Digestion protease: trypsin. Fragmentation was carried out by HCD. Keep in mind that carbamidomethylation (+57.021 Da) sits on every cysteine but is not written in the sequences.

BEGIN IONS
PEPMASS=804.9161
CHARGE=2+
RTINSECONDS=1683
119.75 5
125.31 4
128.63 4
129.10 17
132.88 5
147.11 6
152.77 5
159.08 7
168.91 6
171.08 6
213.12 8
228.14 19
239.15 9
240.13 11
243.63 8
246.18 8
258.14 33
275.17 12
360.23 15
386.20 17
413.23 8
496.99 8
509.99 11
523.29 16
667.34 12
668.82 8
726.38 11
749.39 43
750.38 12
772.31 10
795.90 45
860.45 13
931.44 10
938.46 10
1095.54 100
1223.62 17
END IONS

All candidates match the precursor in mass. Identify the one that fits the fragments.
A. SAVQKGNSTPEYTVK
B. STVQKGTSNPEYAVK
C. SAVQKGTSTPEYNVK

Chosen: C (SAVQKGTSTPEYNVK). Matched b and y ion counts: 7 for A, 2 for B and 11 for C.

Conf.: very high
Assignments: 129.10 (y1-H2O), 147.11 (y1), 159.08 (b2), 228.14 (int VQ), 240.13 (b3-H2O), 246.18 (y2), 258.14 (b3), 360.23 (y3), 386.20 (b4), 523.29 (y4), 667.34 (y12-H2O^2), 749.39 (y6), 860.45 (b9), 1095.54 (y10), 1223.62 (y11)